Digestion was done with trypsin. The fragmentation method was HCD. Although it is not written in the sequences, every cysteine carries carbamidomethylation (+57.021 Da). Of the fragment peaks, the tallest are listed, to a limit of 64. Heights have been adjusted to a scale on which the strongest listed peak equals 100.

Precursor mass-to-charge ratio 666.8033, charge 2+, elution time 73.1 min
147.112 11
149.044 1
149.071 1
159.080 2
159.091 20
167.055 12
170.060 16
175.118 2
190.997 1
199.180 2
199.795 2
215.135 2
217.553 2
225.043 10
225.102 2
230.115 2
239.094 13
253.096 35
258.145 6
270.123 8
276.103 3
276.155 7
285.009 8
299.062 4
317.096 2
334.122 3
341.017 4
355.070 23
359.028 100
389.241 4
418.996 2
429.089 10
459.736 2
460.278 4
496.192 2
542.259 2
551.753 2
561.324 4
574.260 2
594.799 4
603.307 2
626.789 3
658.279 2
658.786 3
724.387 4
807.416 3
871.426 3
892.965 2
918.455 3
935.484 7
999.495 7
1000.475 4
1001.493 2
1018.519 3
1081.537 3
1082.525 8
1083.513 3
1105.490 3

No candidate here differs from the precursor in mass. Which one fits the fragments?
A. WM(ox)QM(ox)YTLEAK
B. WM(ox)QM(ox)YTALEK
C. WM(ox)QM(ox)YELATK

Result: B, WM(ox)QM(ox)YTALEK.

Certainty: confident
Annotated peaks:
147.112	y1
159.091	imm W
258.145	y2-H2O
270.123	b2-CH4SO
276.155	y2
334.122	b2
389.241	y3
460.278	y4
561.324	y5
658.279	precursor-NH3^2
658.786	precursor-NH3^2+i
724.387	y6
871.426	y7
935.484	y8-CH4SO
999.495	y8
1082.525	y9-CH4SO